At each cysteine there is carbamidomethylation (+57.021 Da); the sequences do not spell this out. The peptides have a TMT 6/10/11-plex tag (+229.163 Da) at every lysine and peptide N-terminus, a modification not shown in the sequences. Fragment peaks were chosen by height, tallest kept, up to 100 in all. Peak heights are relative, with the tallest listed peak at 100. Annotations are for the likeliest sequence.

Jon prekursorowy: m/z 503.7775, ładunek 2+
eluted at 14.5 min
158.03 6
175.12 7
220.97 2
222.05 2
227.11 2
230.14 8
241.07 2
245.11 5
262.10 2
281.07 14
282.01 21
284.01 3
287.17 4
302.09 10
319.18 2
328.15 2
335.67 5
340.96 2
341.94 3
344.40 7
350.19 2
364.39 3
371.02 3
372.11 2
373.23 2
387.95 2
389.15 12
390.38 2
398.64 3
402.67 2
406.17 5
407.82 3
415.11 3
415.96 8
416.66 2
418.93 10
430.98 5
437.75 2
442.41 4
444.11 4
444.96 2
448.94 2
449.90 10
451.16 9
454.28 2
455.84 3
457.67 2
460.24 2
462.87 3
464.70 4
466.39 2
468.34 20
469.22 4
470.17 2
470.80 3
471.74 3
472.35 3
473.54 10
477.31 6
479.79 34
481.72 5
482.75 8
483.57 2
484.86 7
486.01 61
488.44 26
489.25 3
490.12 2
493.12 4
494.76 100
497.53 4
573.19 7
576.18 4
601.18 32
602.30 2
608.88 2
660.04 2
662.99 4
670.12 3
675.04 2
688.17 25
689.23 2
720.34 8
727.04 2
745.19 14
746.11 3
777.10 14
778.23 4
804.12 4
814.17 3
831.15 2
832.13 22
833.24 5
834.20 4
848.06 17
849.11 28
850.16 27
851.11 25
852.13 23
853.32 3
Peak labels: 262.10 = y2 +SR | 576.18 = y6 | 430.98 = b3 +GGS | 601.18 = b5 +GL | 688.17 = b6 +S | 745.19 = b7 +G | 832.13 = b8 +S | 670.12 = b6-H2O | 814.17 = b8-H2O | 573.19 = a5 | 494.76 = precursor-H2O++ | 602.30 = b5 isotope | 689.23 = b6 isotope | 746.11 = b7 isotope | 833.24 = b8 isotope
Interpretation: GGSGLSGSR
Posterior probability: 99%
Elemental formula: C37[13C]4H72N13[15N]O15; Calculated mass: 1005.5406 Da; Precursor error: -0.2 ppm; Protein match: non-specific serine/threonine protein kinase (Lmtk3, A0A3B2WCD2); Position in protein: 1204-1212; Neutral mass: 1005.540 Da; Order not fixed by the main ion series: G1-S3, G4-L5

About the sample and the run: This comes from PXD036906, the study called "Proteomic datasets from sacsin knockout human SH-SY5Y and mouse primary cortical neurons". organism=Mus musculus. Digestion was done with trypsin. The fragments were produced by CID. Expect fragment mass errors of up to 0.5 m/z.